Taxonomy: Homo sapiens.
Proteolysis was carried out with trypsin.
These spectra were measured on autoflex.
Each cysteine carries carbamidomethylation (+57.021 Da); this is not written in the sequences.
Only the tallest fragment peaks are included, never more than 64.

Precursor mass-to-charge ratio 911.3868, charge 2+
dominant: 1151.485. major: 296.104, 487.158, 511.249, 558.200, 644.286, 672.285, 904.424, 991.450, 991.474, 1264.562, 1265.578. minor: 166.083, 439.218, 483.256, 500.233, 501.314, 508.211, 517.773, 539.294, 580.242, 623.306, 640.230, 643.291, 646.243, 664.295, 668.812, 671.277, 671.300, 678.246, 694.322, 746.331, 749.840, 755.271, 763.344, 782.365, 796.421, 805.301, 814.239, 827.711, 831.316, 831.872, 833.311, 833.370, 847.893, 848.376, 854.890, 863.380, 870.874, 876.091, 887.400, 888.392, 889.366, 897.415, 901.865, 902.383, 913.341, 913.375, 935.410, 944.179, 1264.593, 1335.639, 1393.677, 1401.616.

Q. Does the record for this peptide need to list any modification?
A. None.

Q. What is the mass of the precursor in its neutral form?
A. Mass (neutral) 1820.759 Da, computed as (m/z − 1.00728) × 2.

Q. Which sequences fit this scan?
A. CYYALCSQDCQVVR
Conf.: 99%

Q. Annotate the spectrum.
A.
mz,ion
296.104,a2
487.158,b3
501.314,y4
558.200,b4
643.291,a5
671.277,b5
749.840,y12^2
831.316,b6
887.400,y7-NH3
902.383,precursor-H2O^2
904.424,y7
991.474,y8
1151.485,y9
1264.562,y10
1335.639,y11

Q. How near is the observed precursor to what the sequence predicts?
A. m/z (calc) = 911.3895; error = -2.9 ppm.

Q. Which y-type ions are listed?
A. y4, y7, y8, y9, y10, y11 and y12.

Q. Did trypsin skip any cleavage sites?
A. No site was missed.

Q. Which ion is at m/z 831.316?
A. The peak at m/z 831.316 is assigned to b6, which represents the first 6 residues (CYYALC), charge 1+.